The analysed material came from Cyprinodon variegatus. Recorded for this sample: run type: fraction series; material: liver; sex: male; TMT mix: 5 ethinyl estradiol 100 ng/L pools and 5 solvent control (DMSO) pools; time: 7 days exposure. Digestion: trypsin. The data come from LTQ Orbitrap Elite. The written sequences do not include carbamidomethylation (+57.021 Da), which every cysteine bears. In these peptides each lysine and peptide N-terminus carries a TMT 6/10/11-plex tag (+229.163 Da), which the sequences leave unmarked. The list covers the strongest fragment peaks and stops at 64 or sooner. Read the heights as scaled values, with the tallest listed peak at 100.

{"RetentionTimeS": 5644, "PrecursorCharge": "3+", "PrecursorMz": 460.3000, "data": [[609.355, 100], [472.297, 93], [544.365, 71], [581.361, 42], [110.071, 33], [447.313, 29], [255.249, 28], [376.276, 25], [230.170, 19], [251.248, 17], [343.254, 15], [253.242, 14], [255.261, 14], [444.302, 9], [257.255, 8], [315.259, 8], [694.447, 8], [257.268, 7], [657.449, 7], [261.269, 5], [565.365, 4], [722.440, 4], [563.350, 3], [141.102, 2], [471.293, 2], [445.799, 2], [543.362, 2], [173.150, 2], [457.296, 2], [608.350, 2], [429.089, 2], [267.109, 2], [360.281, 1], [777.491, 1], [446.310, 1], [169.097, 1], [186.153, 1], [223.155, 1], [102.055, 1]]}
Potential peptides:
- IEHILPAK: near certain
PTMs: only the fixed ones; Chemical formula: C59[13C]8H113N13[15N]2O15; Monoisotopic mass: 1377.8750 Da; Bond coverage: 7 of 7; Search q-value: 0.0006; Protein: Mitochondrial pyruvate carrier (A0A3Q2E8Q8); Protein's organism: Cyprinodon variegatus; Precursor neutral mass: 1377.878 Da; Order not fixed by the main ion series: none
Peak labels:
376.276: y1
447.313: y2
544.365: y3
657.449: y4
343.254: b1
472.297: b2
609.355: b3
722.440: b4
315.259: a1
444.302: a2
581.361: a3
694.447: a4
141.102: internal PA-CO
169.097: internal PA
267.109: internal EH
102.055: imm. E
110.071: imm. H
230.170: tag ion